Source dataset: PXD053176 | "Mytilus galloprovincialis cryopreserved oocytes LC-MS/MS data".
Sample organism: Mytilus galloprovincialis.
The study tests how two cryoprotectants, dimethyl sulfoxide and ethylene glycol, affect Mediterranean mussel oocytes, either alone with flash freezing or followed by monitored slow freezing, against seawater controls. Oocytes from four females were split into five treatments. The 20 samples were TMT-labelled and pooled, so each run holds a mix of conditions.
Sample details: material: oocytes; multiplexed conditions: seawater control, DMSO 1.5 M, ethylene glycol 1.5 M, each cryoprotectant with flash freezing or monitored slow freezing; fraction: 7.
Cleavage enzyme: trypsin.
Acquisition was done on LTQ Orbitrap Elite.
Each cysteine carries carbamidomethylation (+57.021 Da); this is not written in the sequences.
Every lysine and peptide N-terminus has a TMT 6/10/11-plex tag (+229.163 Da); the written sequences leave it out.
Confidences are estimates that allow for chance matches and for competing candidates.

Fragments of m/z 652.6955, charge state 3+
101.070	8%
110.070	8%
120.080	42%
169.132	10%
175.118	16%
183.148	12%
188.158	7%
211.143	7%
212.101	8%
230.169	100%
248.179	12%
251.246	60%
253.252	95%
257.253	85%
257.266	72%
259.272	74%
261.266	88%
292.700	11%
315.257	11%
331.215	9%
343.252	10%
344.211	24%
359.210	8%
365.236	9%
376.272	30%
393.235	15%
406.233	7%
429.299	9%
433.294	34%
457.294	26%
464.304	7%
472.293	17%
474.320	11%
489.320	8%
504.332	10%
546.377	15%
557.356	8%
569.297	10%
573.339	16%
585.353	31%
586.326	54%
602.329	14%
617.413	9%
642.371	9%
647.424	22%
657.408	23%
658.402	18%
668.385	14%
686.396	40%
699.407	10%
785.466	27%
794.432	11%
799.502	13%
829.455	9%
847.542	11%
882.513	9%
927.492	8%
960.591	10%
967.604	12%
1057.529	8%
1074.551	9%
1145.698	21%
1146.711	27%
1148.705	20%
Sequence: NLQTPVFNNLPNSIR
Conf.: confident, 99%
Elemental formula: C84[13C]4H143N24[15N]O25 | Calculated mass: 1955.0791 Da | Precursor error: -7.4 ppm | Bonds covered: 9 of 14 | Protein's organism: Mytilus galloprovincialis | Measured neutral mass: 1955.065 Da | Order taken from the database: P5-V6, P11-I14
Peak annotations:
101.070	8% [immonium Q]
110.070	8% [?]
120.080	42% [immonium F]
169.132	10% [?]
175.118	16% [y1]
183.148	12% [?]
188.158	7% [?]
211.143	7% [?]
212.101	8% [?]
230.169	100% [intact tag]
248.179	12% [?]
251.246	60% [?]
253.252	95% [?]
257.253	85% [?]
257.266	72% [?]
259.272	74% [?]
261.266	88% [?]
292.700	11% [?]
315.257	11% [?]
331.215	9% [?]
343.252	10% [?]
344.211	24% [b1]
359.210	8% [?]
365.236	9% [?]
376.272	30% [?]
393.235	15% [?]
406.233	7% [?]
429.299	9% [a2]
433.294	34% [?]
457.294	26% [b2]
464.304	7% [?]
472.293	17% [?]
474.320	11% [?]
489.320	8% [?]
504.332	10% [?]
546.377	15% [?]
557.356	8% [a3]
569.297	10% [y5-NH3]
573.339	16% [?]
585.353	31% [b3]
586.326	54% [y5]
602.329	14% [?]
617.413	9% [?]
642.371	9% [?]
647.424	22% [?]
657.408	23% [?]
658.402	18% [a4]
668.385	14% [b4-H2O]
686.396	40% [b4]
699.407	10% [y6]
785.466	27% [?]
794.432	11% [?]
799.502	13% [?]
829.455	9% [?]
847.542	11% [?]
882.513	9% [b6]
927.492	8% [y8]
960.591	10% [?]
967.604	12% [?]
1057.529	8% [y9-NH3]
1074.551	9% [y9]
1145.698	21% [?]
1146.711	27% [?]
1148.705	20% [?]